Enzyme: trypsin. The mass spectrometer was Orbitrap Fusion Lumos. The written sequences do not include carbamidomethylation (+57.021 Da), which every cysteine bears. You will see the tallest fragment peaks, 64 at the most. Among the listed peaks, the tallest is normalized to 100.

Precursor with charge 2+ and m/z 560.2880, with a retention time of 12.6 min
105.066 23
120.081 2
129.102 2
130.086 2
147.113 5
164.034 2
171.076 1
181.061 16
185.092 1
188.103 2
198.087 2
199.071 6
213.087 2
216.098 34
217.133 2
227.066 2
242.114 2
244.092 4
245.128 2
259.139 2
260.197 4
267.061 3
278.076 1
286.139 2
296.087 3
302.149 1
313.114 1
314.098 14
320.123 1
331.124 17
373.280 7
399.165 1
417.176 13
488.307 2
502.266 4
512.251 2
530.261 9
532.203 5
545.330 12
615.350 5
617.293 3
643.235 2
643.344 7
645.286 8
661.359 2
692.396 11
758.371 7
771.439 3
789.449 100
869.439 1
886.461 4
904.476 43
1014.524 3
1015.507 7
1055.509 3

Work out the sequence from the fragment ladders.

The precursor sits at m/z 560.2880 with charge 2+, so the neutral mass is 1118.561 Da.

The y-ion series, read from the C-terminus, with a start of 19.018 (water plus a proton):
y1 147.113: +128.095 = K
y2 260.197: +113.084 = L/I
y3 373.280: +113.083 = L/I
y4 488.307: +115.027 = D
y5 545.330: +57.023 = G
y6 692.396: +147.066 = F
y7 789.449: +97.053 = P
y8 904.476: +115.027 = D
MH+ minus the last y ion: 215.09 = perhaps N + T, or Q + S (order unknown)

The b series goes from the N-terminus, and its starting value is a proton (1.007):
b2 216.098: +215.091 = perhaps N + T, or Q + S (order unknown)
b3 331.124: +115.026 = D

What the steps support is <gap 215.091>DPFGDLLK; they leave the rest open. I and L are not distinguished.

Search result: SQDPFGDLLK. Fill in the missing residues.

215.091 Da is SQ, whose residues add up to 215.091.
Total: 1118.561 Da calculated, 1118.561 Da from the precursor.

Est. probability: 99%
Matched peaks: immonium F 120.081, y1-18 129.102, y1-17 130.086, y1 147.113, int DP-28 185.092, a2 188.103, b2-18 198.087, b2-17 199.071, int DP 213.087, b2 216.098, int PF-28 217.133, int QD 244.092, int PF 245.128, y2 260.197, int GDL 286.139, int PFG 302.149, b3-18 313.114, b3-17 314.098, int FGD 320.123, b3 331.124, y3 373.280, int DPFG 417.176, y4 488.307, int PFGDL 530.261, y5 545.330, int PFGDLL 643.344, y6 692.396, y7-18 771.439, y7 789.449, y8-18 886.461, y8 904.476, y9-18 1014.524, y9-17 1015.507